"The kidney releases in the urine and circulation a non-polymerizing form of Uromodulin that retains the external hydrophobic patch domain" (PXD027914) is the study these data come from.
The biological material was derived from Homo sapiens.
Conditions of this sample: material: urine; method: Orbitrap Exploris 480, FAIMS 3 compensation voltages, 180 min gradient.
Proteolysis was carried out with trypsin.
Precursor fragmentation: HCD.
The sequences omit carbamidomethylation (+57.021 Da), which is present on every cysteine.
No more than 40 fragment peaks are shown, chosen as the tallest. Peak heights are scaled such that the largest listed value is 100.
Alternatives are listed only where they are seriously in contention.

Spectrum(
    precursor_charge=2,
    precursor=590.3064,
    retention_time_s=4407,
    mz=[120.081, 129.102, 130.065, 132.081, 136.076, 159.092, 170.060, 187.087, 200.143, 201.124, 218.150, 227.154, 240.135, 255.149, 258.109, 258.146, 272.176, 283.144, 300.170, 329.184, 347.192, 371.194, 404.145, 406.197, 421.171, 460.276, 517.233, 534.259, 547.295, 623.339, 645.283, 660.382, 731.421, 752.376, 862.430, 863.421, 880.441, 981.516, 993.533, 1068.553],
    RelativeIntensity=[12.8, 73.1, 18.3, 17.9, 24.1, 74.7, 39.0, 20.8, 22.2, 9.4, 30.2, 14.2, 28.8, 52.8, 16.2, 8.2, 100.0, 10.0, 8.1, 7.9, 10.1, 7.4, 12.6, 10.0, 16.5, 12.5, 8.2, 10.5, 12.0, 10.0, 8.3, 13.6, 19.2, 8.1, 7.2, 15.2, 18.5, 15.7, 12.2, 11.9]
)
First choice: WIQEYLEKA (confidence 0.99)
Modifications: none
Theoretical neutral mass: 1178.5972 Da
Precursor error: +0.9 ppm
Intensity explained: 54%
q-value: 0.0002
Organism: Homo sapiens
Peak labels: 272.176 -> a2 | 159.092 -> imm. W | 218.150 -> y2 | 240.135 -> internal EK-H2O | 136.076 -> imm. Y | 880.441 -> y7 | 421.171 -> internal QEY | 258.109 -> internal QE | 863.421 -> y7-NH3 | 460.276 -> y4 | 993.533 -> y8 | 534.259 -> internal IQEY | 347.192 -> y3 | 623.339 -> y5 | 406.197 -> internal EYL | 201.124 -> y2-NH3 | 258.146 -> internal EK | 300.170 -> b2 | 752.376 -> y6 | 329.184 -> y3-H2O | 371.194 -> internal IQE | 862.430 -> y7-H2O